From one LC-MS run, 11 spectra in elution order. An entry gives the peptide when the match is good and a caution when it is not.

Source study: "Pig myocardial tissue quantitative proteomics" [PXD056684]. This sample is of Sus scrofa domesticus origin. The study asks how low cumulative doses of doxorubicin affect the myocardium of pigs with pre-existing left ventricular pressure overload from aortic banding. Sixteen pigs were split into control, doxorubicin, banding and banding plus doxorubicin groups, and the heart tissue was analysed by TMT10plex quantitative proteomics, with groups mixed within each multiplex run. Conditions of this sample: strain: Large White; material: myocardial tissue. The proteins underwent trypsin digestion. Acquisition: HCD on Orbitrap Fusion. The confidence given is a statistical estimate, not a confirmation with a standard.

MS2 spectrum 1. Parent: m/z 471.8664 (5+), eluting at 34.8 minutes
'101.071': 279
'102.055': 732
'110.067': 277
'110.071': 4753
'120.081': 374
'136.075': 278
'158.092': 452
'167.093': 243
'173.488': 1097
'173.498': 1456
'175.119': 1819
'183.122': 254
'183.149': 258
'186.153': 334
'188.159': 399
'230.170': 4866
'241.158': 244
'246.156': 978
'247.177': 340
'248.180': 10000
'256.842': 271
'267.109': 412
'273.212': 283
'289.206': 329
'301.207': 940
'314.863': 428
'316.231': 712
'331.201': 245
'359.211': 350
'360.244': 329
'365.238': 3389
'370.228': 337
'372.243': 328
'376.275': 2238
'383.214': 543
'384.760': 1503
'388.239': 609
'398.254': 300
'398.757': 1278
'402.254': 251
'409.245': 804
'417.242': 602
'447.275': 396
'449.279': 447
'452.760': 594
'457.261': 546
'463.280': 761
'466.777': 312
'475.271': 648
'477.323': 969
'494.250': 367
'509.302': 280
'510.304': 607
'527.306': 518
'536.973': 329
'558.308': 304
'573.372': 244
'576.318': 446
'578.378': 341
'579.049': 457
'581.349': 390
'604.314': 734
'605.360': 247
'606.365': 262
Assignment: unassigned

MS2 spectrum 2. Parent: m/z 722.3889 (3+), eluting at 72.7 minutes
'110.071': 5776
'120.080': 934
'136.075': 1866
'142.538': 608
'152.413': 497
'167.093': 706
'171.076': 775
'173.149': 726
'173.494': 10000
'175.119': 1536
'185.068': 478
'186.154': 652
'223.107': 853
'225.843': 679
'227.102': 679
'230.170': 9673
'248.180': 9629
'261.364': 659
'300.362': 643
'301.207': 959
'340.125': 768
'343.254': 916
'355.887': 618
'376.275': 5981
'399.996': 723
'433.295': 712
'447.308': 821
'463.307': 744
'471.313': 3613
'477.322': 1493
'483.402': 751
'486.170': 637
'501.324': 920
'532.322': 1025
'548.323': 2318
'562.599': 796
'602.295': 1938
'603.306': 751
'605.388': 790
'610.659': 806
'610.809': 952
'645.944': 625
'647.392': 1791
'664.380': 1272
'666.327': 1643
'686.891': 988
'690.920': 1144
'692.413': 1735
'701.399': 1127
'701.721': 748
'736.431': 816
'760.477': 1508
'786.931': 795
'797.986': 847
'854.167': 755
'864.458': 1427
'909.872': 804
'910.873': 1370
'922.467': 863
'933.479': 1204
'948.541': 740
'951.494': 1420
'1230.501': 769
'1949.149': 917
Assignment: [TMT6plex]-LQPPGPETSSYSSQTK[TMT6plex]
Confidence: 90%
Monoisotopic mass: 2164.1418 Da
Cleavages seen: 7 of 15
Identified fragments: [(230.17, "intact tag"), (376.28, "y1"), (471.31, "b2"), (136.08, "immonium Y"), (692.41, "y4"), (477.32, "y2"), (343.25, "b1"), (605.39, "y3"), (948.54, "b7")]
Further peaks fit a co-eluting peptide: [TMT6plex]-SIAYAESHDQALVGDK[TMT6plex]/3 at m/z 721.39, with b3 501.32, y3 548.32, y4 647.39, y5 760.48, b7 951.49

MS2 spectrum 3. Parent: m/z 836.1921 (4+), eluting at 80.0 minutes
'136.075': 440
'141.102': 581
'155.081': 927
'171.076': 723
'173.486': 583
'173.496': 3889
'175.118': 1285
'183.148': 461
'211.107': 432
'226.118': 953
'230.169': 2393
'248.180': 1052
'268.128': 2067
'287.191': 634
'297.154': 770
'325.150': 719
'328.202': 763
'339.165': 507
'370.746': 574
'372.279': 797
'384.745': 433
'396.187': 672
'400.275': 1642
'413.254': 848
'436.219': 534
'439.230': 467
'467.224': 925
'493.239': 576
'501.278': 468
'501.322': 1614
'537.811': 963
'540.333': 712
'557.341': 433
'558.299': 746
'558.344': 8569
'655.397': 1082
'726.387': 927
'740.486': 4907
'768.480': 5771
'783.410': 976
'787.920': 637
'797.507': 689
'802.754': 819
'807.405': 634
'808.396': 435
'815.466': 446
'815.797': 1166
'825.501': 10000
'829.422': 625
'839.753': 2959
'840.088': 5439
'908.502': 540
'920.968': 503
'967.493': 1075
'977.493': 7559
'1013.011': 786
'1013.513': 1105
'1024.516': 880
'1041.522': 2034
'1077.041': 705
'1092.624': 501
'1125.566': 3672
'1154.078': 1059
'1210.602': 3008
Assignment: [TMT6plex]-GDAGAPGAPGSQGAPGLQGMPGERGAAGLPGPK[TMT6plex]
Confidence: 35%
Also possible: [TMT6plex]-FQTFAGNMNADSVM[Oxidation]HHK[TMT6plex]LLHSVRAR, 10%; none of these, 55%
Another sequence also explains some of the peaks.
Identified fragments under the best match: [(740.49, "y5"), (230.17, "intact tag"), (797.51, "y6"), (287.19, "b1"), (370.75, "y5^2+")]

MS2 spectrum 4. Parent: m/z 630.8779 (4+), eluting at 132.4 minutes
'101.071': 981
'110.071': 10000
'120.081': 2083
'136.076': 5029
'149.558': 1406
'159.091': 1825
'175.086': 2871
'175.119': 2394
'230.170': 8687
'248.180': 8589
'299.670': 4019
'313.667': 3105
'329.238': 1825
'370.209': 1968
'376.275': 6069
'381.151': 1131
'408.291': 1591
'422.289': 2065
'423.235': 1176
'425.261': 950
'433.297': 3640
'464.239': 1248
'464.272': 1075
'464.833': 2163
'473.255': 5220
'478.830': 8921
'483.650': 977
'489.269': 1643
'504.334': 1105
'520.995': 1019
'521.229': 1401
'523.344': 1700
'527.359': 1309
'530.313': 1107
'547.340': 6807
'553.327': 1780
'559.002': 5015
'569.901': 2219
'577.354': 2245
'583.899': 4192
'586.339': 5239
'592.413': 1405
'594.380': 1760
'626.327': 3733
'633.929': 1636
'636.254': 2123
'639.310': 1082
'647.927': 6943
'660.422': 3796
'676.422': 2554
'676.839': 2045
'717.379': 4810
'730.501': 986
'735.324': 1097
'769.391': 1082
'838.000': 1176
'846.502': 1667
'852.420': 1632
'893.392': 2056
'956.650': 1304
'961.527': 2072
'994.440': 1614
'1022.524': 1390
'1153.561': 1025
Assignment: unknown

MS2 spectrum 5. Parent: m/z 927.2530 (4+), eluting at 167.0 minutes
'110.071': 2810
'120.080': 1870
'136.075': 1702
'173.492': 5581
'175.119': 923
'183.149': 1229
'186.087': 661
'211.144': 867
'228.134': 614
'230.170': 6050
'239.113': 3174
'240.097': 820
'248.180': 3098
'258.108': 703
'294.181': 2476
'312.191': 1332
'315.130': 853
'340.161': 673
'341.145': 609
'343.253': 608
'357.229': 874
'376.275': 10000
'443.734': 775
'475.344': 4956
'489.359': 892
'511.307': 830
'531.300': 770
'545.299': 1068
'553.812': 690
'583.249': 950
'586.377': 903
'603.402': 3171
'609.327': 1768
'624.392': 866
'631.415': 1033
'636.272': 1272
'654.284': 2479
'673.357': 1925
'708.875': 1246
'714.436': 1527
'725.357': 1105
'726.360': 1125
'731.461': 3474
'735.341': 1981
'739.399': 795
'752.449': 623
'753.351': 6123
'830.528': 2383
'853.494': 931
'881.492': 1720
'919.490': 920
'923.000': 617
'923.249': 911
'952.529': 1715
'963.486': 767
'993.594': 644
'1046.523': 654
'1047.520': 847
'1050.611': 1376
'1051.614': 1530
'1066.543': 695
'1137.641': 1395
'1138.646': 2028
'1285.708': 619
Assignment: no confident match

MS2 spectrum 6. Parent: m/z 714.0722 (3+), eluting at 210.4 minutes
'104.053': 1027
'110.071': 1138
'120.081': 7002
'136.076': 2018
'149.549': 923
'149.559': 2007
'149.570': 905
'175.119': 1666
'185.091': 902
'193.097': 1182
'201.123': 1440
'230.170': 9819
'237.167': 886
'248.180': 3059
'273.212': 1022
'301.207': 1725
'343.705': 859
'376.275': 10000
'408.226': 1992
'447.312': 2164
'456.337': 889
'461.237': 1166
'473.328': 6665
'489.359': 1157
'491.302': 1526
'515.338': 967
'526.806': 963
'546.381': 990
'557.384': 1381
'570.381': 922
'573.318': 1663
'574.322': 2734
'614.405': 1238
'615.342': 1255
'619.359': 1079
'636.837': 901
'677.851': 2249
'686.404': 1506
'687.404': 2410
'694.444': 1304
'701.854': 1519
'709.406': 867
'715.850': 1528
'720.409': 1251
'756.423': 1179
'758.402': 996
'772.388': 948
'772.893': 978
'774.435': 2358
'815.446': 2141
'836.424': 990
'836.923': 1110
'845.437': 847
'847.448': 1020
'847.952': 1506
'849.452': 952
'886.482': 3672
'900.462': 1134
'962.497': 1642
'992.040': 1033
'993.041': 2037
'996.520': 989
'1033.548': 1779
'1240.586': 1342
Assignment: no reliable match

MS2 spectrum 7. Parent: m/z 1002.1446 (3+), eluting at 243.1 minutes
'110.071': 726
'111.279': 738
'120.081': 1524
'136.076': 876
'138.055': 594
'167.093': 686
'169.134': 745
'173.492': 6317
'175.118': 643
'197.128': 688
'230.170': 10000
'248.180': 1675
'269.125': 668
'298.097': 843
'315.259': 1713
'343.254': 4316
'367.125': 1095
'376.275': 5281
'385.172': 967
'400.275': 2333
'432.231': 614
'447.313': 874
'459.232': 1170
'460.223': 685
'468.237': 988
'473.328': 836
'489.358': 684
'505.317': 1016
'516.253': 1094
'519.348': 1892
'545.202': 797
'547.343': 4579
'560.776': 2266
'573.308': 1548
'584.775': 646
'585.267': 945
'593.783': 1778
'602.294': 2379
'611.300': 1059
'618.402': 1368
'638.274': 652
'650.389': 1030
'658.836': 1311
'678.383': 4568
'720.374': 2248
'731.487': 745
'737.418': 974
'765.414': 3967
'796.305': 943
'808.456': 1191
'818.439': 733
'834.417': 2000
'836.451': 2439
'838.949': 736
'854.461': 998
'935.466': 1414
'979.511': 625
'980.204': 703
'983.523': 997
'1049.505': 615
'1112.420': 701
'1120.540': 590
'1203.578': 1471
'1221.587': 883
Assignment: no confident match

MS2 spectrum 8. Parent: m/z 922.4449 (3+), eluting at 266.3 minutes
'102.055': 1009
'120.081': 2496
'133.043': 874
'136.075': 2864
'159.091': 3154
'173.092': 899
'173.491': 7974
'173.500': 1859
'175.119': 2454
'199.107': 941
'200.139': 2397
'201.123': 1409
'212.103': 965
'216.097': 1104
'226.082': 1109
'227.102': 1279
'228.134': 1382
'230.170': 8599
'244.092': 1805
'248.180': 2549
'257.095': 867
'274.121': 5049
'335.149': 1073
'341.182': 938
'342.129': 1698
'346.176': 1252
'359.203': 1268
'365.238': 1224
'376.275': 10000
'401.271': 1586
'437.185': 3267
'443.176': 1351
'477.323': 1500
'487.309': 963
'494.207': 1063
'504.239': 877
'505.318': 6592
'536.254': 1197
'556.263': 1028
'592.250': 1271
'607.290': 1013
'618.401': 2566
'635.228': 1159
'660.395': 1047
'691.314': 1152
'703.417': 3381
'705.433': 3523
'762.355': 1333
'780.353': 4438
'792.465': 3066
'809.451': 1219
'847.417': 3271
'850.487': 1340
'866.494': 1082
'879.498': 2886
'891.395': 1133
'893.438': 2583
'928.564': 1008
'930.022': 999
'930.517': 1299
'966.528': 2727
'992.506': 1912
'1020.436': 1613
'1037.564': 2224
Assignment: [TMT6plex]-GAFC[Carbamidomethyl]DLVWSDPEDVDTWAISPR
Confidence: 35%
Also possible: none of these, 65%
Identified fragments: [(230.17, "intact tag"), (780.35, "b5"), (159.09, "immonium W"), (893.44, "b6"), (120.08, "immonium F"), (175.12, "y1"), (992.51, "b7"), (228.13, "y4-17^2+"), (359.20, "y3"), (102.06, "immonium E"), (133.04, "immonium C(cam)")]

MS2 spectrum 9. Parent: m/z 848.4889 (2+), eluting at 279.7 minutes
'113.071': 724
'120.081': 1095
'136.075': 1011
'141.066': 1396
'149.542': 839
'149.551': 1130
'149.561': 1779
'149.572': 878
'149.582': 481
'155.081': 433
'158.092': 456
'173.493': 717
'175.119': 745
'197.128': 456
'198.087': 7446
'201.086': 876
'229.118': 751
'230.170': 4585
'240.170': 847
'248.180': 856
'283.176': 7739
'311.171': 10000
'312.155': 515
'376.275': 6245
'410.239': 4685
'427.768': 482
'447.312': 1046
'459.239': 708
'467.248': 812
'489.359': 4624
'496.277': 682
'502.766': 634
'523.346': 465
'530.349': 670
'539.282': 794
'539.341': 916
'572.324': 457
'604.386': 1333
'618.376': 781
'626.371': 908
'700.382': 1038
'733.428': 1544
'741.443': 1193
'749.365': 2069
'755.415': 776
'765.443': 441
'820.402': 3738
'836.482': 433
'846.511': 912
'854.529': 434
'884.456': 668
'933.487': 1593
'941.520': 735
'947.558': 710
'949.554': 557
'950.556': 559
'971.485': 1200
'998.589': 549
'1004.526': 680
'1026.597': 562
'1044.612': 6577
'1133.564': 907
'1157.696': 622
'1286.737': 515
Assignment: [TMT6plex]-AEGFISLPEFK[TMT6plex]
Confidence: 30%
Also possible: none of these, 70%
Identified fragments: [(1044.61, "b8"), (376.28, "y1"), (230.17, "intact tag"), (120.08, "immonium F"), (947.56, "b7"), (1026.60, "b8-18"), (950.56, "y6 13C"), (949.55, "y6"), (523.35, "y2")]
Further peaks fit a co-eluting peptide: [TMT6plex]-AAFDDAIAELDTLSEESYK[TMT6plex]/3 at m/z 849.44, with y2 539.34, y3 626.37, b5 749.37, y4 755.42, b6 820.40, y5 884.46, b7 933.49, y6 971.49, b8 1004.53, b9 1133.56

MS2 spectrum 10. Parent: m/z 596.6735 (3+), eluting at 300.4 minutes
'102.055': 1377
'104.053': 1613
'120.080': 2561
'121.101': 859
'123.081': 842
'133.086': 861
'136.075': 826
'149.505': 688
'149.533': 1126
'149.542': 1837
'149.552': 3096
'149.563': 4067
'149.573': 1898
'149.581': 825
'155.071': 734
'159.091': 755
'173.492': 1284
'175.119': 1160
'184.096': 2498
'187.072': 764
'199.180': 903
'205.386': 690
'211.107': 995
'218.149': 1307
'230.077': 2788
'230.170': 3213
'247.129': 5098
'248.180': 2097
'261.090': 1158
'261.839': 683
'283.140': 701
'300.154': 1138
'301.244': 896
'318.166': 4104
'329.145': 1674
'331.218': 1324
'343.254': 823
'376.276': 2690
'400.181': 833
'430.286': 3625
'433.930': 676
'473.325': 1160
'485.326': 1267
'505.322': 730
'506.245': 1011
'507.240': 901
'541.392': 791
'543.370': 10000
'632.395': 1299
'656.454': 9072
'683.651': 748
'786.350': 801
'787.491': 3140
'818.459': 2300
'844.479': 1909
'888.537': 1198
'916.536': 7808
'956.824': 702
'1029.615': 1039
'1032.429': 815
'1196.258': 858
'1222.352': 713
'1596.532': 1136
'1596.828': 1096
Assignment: no confident match

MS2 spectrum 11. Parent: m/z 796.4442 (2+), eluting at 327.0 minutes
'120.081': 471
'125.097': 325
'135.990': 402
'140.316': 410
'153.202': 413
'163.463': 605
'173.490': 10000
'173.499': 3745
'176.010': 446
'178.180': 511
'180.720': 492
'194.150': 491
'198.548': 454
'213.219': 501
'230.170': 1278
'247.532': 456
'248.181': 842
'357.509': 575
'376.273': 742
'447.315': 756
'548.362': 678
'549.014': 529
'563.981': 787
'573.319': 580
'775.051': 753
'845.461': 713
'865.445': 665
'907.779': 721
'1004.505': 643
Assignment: unknown